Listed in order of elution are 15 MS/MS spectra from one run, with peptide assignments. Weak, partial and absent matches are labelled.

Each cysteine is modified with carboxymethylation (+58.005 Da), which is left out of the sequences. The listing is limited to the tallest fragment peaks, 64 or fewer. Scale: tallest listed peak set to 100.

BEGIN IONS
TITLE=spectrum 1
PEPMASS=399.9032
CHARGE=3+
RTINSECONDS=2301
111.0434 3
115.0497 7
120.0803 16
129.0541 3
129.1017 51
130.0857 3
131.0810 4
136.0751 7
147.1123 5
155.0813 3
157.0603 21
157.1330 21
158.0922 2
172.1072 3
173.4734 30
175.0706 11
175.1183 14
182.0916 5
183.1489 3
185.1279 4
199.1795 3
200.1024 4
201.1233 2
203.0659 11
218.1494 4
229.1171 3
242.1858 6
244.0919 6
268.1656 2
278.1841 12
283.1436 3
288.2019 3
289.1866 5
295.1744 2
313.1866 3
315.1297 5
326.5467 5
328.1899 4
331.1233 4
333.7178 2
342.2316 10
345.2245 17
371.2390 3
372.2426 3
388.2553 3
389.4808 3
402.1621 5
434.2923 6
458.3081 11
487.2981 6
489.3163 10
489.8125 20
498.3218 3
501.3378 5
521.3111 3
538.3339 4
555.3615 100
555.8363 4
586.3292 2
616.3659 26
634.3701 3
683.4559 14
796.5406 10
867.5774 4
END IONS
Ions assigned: 175.1183 is y1 +R, 288.2019 is y2 +L, 345.2245 is y3 +G, 458.3081 is y4 +L, 555.3615 is y5 +P, 278.1841 is y5++, 683.4559 is y6 +K, 342.2316 is y6++, 796.5406 is y7 +L, 867.5774 is y8 +A, 434.2923 is y8++, 498.3218 is y9++ +Q, 555.8363 is y10++ +D, 203.0659 is b2 +SD, 331.1233 is b3 +Q, 402.1621 is b4 +A, 158.0922 is y1-NH3, 538.3339 is y5-NH3, 333.7178 is y6-NH3++, 489.8125 is y9-NH3++, 175.0706 is a2, 157.1330 is int(AL-CO), 172.1072 is int(QA-CO), 185.1279 is int(AL), 200.1024 is int(QA), 242.1858 is int(LK), 244.0919 is int(DQ), 268.1656 is int(PLG), 313.1866 is int(QAL), 315.1297 is int(DQA)
Putative peptide: SDQALKPLGLR
Reliability: near certain

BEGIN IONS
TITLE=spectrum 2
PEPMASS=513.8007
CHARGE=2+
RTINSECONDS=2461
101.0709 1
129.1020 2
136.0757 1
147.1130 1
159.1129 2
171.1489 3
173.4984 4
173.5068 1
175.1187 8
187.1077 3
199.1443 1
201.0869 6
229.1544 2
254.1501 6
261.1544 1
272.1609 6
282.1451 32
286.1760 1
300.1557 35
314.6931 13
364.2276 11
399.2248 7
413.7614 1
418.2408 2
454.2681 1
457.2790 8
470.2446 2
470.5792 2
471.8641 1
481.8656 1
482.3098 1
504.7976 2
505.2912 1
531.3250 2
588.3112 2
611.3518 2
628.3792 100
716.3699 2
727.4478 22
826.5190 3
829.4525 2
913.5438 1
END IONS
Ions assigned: 175.1187 is y1 +R, 418.2408 is y3 +KD, 531.3250 is y4 +L, 628.3792 is y5 +P, 314.6931 is y5++, 727.4478 is y6 +V, 364.2276 is y6++, 826.5190 is y7 +V, 413.7614 is y7++, 913.5438 is y8 +S, 457.2790 is y8++, 201.0869 is b2 +(ac)-AS, 300.1557 is b3 +V, 399.2248 is b4 +V, 611.3518 is y5-NH3, 282.1451 is b3-H2O, 272.1609 is a3, 504.7976 is parent-H2O++, 505.2912 is parent-NH3++, 159.1129 is int(SV-CO), 171.1489 is int(VV-CO), 187.1077 is int(SV), 199.1443 is int(VV), 286.1760 is int(SVV), 454.2681 is int(PLKD)
Putative peptide: (ac)-ASVVPLKDR
Reliability: near certain

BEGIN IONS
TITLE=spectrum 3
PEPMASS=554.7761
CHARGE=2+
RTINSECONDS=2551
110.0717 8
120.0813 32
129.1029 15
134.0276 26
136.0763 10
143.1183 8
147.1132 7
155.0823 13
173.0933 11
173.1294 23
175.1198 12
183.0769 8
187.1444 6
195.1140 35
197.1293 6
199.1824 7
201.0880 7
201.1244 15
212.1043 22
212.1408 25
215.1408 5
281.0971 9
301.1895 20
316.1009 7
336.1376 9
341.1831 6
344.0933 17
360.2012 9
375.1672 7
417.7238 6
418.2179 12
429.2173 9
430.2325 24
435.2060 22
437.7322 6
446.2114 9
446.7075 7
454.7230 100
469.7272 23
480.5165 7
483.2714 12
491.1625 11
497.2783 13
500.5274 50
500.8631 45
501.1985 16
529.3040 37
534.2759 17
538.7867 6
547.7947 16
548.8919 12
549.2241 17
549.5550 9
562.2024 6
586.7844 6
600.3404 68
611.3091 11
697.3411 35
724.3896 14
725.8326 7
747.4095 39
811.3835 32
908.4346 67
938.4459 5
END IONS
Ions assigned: 175.1198 is y1 +R, 336.1376 is y2 +C, 435.2060 is y3 +V, 534.2759 is y4 +V, 697.3411 is y5 +Y, 811.3835 is y6 +N, 908.4346 is y7 +P, 454.7230 is y7++, 201.1244 is b2 +LS, 446.2114 is y7-NH3++, 173.1294 is a2, 375.1672 is int(PNY), 136.0763 is immonium Y
Putative peptide: LSPNYVVCR
Reliability: near certain

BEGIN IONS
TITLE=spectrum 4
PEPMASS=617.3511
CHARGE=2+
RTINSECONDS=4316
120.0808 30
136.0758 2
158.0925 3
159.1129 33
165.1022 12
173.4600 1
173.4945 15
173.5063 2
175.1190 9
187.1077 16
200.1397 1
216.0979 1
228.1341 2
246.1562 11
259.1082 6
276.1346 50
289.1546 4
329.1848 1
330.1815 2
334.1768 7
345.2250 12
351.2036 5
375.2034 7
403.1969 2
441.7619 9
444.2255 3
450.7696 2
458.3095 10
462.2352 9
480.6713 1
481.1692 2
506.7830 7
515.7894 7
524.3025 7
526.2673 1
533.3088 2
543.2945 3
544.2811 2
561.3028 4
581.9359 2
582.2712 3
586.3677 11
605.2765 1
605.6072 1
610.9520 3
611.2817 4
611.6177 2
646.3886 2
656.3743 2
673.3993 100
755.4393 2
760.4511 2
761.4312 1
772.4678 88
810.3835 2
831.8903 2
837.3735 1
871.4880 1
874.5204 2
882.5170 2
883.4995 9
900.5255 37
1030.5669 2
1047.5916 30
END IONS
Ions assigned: 175.1190 is y1 +R, 246.1562 is y2 +A, 345.2250 is y3 +V, 458.3095 is y4 +I, 586.3677 is y5 +Q, 673.3993 is y6 +S, 772.4678 is y7 +V, 900.5255 is y8 +Q, 450.7696 is y8++, 1047.5916 is y9 +F, 524.3025 is y9++, 187.1077 is b2 +SV, 334.1768 is b3 +F, 462.2352 is b4 +Q, 561.3028 is b5 +V, 158.0925 is y1-NH3, 656.3743 is y6-NH3, 755.4393 is y7-NH3, 882.5170 is y8-H2O, 883.4995 is y8-NH3, 441.7619 is y8-H2O++, 1030.5669 is y9-NH3, 515.7894 is y9-NH3++, 444.2255 is b4-H2O, 543.2945 is b5-H2O, 544.2811 is b5-NH3, 159.1129 is a2, 533.3088 is a5, 200.1397 is int(QV-CO), 216.0979 is int(SQ), 228.1341 is int(QV), 276.1346 is int(FQ), 329.1848 is int(SQI), 375.2034 is int(VFQ), 120.0808 is immonium F
Putative peptide: SVFQVSQIVAR
Reliability: near certain

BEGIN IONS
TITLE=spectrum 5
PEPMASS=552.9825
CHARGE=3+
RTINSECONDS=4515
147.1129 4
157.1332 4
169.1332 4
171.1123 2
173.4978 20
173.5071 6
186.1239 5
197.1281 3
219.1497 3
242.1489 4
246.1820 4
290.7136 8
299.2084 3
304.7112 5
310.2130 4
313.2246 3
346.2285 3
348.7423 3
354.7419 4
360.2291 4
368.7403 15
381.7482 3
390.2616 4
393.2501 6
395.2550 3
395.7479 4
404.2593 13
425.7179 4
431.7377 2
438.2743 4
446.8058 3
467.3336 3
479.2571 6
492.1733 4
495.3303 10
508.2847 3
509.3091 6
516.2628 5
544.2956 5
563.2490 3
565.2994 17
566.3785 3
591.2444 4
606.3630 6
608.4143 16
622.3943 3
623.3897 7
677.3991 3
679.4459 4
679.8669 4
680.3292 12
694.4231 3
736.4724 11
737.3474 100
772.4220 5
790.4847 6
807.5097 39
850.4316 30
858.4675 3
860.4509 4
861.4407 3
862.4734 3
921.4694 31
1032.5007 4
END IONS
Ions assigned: 147.1129 is y1 +K, 246.1820 is y2 +V, 393.2501 is y3 +F, 197.1281 is y3++, 565.2994 is y5 +GD, 680.3292 is y6 +D, 737.3474 is y7 +G, 850.4316 is y8 +L, 425.7179 is y8++, 921.4694 is y9 +A, 679.8669 is y13++, 772.4220 is y15++ +GK, 171.1123 is b2 +LG, 299.2084 is b3 +K, 495.3303 is b5 +PV, 608.4143 is b6 +L, 304.7112 is b6++, 736.4724 is b7 +Q, 368.7403 is b7++, 807.5097 is b8 +A, 404.2593 is b8++, 1032.5007 is y10-NH3, 516.2628 is y10-H2O++, 360.2291 is b7-NH3++, 790.4847 is b8-NH3, 395.2550 is b8-H2O++, 395.7479 is b8-NH3++, 467.3336 is a5, 186.1239 is int(GK), 242.1489 is int(LQ), 310.2130 is int(PVL), 438.2743 is int(PVLQ), 509.3091 is int(PVLQA), 622.3943 is int(PVLQAL)
Putative peptide: LGKPVLQALGDGDFVK
Reliability: near certain

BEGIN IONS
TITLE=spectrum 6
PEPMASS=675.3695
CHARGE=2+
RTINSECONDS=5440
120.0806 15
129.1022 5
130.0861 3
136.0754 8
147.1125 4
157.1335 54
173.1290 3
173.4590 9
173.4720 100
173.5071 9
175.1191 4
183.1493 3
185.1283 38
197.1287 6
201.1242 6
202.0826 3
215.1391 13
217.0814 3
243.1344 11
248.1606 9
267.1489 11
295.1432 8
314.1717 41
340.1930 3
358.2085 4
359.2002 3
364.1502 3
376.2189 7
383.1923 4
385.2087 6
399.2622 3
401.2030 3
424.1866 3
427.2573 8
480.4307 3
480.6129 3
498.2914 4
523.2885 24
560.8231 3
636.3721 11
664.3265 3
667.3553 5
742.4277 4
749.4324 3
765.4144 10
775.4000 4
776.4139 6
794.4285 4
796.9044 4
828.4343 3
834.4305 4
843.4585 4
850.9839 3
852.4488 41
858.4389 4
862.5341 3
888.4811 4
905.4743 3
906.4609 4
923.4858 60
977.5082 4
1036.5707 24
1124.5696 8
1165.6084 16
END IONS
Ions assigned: 147.1125 is y1 +K, 248.1606 is y2 +T, 376.2189 is y3 +Q, 523.2885 is y4 +F, 636.3721 is y5 +I, 765.4144 is y6 +E, 852.4488 is y7 +S, 923.4858 is y8 +A, 1036.5707 is y9 +I, 1165.6084 is y10 +E, 185.1283 is b2 +AL, 314.1717 is b3 +E, 427.2573 is b4 +I, 498.2914 is b5 +A, 129.1022 is y1-H2O, 130.0861 is y1-NH3, 358.2085 is y3-H2O, 834.4305 is y7-H2O, 905.4743 is y8-H2O, 906.4609 is y8-NH3, 157.1335 is a2, 399.2622 is a4, 215.1391 is int(LE-CO), 217.0814 is int(SE), 243.1344 is int(LE), 401.2030 is int(EIAS), 120.0806 is immonium F
Putative peptide: ALEIASEIFQTK
Reliability: near certain

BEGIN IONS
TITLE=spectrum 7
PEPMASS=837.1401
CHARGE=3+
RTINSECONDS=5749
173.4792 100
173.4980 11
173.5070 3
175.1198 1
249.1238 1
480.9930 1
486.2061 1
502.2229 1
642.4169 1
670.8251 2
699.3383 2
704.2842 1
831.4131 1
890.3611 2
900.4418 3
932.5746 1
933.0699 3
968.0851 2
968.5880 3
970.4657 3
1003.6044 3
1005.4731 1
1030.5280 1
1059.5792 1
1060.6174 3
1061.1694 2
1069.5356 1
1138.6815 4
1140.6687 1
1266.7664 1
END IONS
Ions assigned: 642.4169 is y6, 1138.6815 is y11, 1266.7664 is y12 +K, 932.5746 is y18++, 968.0851 is y19++ +A, 1003.6044 is y20++ +A, 1140.6687 is y22++ +CL, 486.2061 is b5-H2O, 968.5880 is y19++ M+1
Putative peptide: SAACLAAGNTLVLKPAQVTPLTALK
Reliability: very likely

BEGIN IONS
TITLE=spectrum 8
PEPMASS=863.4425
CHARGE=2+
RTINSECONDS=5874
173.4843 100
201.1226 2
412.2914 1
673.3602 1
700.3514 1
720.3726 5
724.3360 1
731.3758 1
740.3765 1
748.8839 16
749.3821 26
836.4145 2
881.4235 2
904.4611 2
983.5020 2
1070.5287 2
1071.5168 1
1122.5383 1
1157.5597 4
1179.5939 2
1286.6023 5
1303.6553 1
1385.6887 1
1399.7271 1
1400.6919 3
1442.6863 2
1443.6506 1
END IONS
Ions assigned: 673.3602 is y6, 836.4145 is y7 +Y, 983.5020 is y8 +F, 1070.5287 is y9 +S, 1157.5597 is y10 +S, 1286.6023 is y11 +E, 1385.6887 is y12 +V, 1442.6863 is y13 +G
Putative peptide: GLLGVESSFYAQDALR
Reliability: very likely

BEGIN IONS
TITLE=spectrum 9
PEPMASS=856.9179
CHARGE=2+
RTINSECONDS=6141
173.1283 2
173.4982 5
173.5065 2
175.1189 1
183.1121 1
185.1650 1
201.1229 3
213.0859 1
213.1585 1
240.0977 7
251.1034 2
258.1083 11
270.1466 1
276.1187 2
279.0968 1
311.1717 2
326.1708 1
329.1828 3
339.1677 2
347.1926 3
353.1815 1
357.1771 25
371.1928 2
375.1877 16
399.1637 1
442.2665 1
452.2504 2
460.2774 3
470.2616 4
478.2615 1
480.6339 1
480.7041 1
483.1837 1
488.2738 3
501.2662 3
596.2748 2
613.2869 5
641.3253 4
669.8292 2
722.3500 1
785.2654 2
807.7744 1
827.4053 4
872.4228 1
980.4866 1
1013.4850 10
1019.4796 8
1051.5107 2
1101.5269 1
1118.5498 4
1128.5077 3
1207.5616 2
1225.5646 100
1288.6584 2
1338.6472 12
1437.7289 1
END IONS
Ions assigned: 175.1189 is y1 +R, 478.2615 is y4 +TTT, 641.3253 is y5 +Y, 827.4053 is y6 +W, 1013.4850 is y7 +W, 1128.5077 is y8 +D, 1225.5646 is y9 +P, 613.2869 is y9++, 1338.6472 is y10 +I, 669.8292 is y10++, 1437.7289 is y11 +V, 276.1187 is b3 +SST, 375.1877 is b4 +V, 488.2738 is b5 +I, 1207.5616 is y9-H2O, 258.1083 is b3-H2O, 357.1771 is b4-H2O, 470.2616 is b5-H2O, 347.1926 is a4, 460.2774 is a5, 173.1283 is int(TV-CO), 183.1121 is int(TV-H2O), 185.1650 is int(VI-CO), 201.1229 is int(TV), 213.0859 is int(PD), 213.1585 is int(VI), 326.1708 is int(IPD), 399.1637 is int(PDW)
Putative peptide: SSTVIPDWWYTTTR
Reliability: near certain

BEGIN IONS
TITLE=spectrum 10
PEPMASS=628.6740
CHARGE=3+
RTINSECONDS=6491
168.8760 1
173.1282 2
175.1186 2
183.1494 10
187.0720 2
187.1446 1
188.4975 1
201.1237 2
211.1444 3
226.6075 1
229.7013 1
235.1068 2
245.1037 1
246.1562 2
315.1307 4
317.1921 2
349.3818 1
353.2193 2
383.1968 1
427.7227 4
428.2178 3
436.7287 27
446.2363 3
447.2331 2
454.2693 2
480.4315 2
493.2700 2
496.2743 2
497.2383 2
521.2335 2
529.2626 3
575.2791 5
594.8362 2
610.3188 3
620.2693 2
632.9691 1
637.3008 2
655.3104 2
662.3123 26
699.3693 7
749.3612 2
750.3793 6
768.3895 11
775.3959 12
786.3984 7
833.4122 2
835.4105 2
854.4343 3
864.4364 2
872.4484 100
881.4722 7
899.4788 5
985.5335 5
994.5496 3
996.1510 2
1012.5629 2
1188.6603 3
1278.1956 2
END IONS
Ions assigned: 175.1186 is y1 +R, 246.1562 is y2 +A, 317.1921 is y3 +A, 446.2363 is y4 +E, 575.2791 is y5 +E, 662.3123 is y6 +S, 775.3959 is y7 +L, 872.4484 is y8 +P, 436.7287 is y8++, 985.5335 is y9 +L, 493.2700 is y9++, 187.0720 is b2 +AD, 315.1307 is b3 +Q, 428.2178 is b4 +L, 529.2626 is b5 +T, 699.3693 is b7 +GL, 786.3984 is b8 +S, 899.4788 is b9 +L, 1012.5629 is b10 +L, 854.4343 is y8-H2O, 427.7227 is y8-H2O++, 768.3895 is b8-H2O, 881.4722 is b9-H2O, 994.5496 is b10-H2O, 173.1282 is int(LS-CO), 183.1494 is int(LP-CO), 201.1237 is int(LS), 211.1444 is int(LP)
Putative peptide: ADQLTGLSLLPLSEEAAR
Reliability: near certain

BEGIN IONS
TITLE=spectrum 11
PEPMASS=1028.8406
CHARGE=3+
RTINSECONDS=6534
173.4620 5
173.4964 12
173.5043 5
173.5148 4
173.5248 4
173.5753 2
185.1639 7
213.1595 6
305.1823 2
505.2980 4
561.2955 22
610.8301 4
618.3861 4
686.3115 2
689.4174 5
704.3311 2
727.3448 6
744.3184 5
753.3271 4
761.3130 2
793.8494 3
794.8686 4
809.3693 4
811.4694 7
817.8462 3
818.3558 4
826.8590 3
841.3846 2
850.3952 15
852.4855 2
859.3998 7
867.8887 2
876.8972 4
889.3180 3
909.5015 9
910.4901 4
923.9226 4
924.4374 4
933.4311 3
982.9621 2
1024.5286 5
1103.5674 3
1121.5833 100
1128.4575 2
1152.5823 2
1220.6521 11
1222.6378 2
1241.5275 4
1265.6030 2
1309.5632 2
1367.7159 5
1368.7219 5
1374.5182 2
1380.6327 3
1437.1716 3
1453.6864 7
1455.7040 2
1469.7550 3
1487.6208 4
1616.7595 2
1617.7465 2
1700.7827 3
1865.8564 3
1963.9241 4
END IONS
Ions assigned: 305.1823 is y3 +SAK, 505.2980 is y5 +SL, 618.3861 is y6 +L, 689.4174 is y7 +A, 852.4855 is y8 +Y, 909.5015 is y9 +G, 1024.5286 is y10 +D, 1121.5833 is y11 +P, 561.2955 is y11++, 1220.6521 is y12 +V, 610.8301 is y12++, 1367.7159 is y13 +F, 213.1595 is b2 +LV, 811.4694 is b7, 1152.5823 is b10 +PED, 1453.6864 is b13 +EGD, 727.3448 is b13++, 1616.7595 is b14 +Y, 859.3998 is b15++ +T, 1963.9241 is b17 +FV, 1103.5674 is y11-H2O, 1700.7827 is b15-NH3, 850.3952 is b15-H2O++, 923.9226 is b16-H2O++, 185.1639 is a2, 1368.7219 is y13 M+1
Putative peptide: LVIDDVRPEDEGDYTFVPDGYALSLSAK
Reliability: near certain

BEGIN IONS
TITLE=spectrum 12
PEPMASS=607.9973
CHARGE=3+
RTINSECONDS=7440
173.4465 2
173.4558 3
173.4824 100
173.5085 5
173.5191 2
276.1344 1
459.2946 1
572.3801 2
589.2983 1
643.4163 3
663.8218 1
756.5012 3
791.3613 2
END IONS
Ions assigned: 459.2946 is y4, 572.3801 is y5 +L, 643.4163 is y6 +A, 756.5012 is y7 +L, 276.1344 is b2 +FQ, 589.2983 is b5 +EAL, 791.3613 is b7 +SD
Putative peptide: FQEALSDFQLALAQLK
Reliability: very likely

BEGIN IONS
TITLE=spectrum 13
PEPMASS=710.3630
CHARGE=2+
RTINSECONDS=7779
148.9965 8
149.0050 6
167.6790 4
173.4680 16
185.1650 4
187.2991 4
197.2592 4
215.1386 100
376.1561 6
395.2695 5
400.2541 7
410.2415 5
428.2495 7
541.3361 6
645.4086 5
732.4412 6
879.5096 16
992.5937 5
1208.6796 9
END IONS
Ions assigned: 215.1386 is y2 +PV, 376.1561 is y3 +C, 428.2495 is b5, 541.3361 is b6 +I, 410.2415 is b5-H2O, 400.2541 is a5
Putative peptide: LGGSLIVAFEGCPV
Reliability: very likely

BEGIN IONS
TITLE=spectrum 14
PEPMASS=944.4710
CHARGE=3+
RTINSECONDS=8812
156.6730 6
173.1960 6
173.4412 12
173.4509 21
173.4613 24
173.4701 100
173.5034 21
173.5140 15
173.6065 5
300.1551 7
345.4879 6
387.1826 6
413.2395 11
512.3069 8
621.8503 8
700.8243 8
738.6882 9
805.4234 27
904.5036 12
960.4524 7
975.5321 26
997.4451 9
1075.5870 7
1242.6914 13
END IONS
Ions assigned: 805.4234 is y8, 904.5036 is y9 +V, 975.5321 is y10 +A, 1242.6914 is y13 +PAV, 621.8503 is y13++, 300.1551 is b3 +ADL, 413.2395 is b4 +L, 512.3069 is b5 +V
Putative peptide: ADLLVCNCALATLGDPAVAVGNMAATLK
Reliability: very likely

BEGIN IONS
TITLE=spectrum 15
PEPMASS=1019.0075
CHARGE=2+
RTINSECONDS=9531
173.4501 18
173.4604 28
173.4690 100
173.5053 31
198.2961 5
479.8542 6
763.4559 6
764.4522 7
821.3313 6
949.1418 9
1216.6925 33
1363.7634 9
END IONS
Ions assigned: 763.4559 is y6, 1216.6925 is y10, 1363.7634 is y11 +F, 821.3313 is b7
Putative peptide: DDVESQFPAWVSQFLLR
Reliability: toss-up

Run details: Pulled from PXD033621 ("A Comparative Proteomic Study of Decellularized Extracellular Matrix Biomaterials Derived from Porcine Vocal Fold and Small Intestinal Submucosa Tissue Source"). The sample was prepared from Sus scrofa. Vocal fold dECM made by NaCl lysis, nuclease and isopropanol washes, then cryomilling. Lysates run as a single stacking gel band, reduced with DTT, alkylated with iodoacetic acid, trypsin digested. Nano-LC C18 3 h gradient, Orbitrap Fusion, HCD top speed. The proteins were cleaved with trypsin. Instrument = Orbitrap Fusion.